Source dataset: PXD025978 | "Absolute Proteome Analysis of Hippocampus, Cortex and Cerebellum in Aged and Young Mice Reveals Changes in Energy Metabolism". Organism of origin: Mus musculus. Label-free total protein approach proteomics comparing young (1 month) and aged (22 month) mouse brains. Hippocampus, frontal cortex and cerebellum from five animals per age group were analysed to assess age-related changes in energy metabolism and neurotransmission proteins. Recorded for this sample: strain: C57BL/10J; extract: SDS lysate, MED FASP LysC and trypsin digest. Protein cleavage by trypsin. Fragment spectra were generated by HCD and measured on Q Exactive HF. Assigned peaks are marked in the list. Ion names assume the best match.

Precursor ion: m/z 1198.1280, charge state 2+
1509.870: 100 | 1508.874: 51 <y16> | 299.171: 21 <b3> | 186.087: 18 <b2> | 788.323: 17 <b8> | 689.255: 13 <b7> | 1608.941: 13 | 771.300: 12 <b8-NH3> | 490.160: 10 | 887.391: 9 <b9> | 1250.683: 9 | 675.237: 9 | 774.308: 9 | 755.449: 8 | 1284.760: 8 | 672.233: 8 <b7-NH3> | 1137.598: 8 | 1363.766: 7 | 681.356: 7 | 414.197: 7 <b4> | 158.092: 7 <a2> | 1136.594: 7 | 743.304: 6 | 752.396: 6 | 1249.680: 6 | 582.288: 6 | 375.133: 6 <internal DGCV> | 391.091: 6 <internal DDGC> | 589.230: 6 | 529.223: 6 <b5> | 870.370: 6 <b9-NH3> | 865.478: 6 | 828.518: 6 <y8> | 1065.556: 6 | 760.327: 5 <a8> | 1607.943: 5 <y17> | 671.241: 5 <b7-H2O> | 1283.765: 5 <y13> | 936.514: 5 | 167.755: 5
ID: NAIDDGCVVPGAGAVEVALAEALIK
Est. probability: 90%
Other possibilities: none found
Modifications: none | Theoretical neutral mass: 2394.2465 Da | Mass error: -2.1 ppm | Share of listed intensity explained: 46% | Cleavages seen: 9 of 24 | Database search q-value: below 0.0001 | Protein: T-complex protein 1 subunit zeta (Cct6a, P80317) | Taxon: Mus musculus | Observed mass: 2394.241 Da